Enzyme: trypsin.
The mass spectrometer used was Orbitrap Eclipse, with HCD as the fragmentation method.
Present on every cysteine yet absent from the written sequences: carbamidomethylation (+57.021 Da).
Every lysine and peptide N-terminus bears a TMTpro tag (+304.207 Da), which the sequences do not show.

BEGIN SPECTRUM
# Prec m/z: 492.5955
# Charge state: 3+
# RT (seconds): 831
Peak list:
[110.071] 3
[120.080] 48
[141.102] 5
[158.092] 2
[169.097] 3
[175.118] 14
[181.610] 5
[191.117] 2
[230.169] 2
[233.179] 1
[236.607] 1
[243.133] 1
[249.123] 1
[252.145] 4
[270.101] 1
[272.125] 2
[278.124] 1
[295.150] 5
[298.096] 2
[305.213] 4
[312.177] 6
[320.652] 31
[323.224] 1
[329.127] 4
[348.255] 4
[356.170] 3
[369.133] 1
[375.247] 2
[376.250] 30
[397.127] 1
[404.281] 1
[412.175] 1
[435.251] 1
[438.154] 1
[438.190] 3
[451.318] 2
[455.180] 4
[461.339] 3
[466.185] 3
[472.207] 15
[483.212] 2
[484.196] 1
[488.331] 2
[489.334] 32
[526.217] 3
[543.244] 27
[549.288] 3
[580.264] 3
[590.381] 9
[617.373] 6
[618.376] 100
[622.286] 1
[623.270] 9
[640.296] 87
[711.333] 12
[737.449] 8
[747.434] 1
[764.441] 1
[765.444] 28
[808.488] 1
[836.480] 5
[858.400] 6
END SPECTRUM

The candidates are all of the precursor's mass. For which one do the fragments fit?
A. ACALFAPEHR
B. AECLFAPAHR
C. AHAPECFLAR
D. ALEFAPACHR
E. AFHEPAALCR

Choice D, ALEFAPACHR. Matched b and y ions by option: 3 for A, 3 for B, 2 for C, 16 for D and 2 for E.

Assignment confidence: confident, 99%
Identified fragments:
  618.376 b3
  640.296 y5
  120.080 F immonium
  489.334 b2
  320.652 y5(2+)
  376.250 b1
  765.444 b4
  543.244 y4
  472.207 y3
  175.118 y1
  711.333 y6
  590.381 a3
  623.270 y5-NH3
  737.449 a4
  858.400 y7
  312.177 y2
  836.480 b5
  141.102 int. AP-CO
  295.150 y2-NH3
  348.255 a1
  329.127 int. PAC
  305.213 tag ion
  455.180 y3-NH3
  169.097 int. AP
  461.339 a2
  110.071 H immonium
  466.185 int. PACH
  356.170 y6(2+)
  526.217 y4-NH3
  298.096 int. CH
  158.092 y1-NH3
  272.125 y4(2+)
  270.101 int. CH-CO
  369.133 int. ACH
  236.607 y3(2+)
  747.434 b4-H2O
  243.133 int. LE
  808.488 a5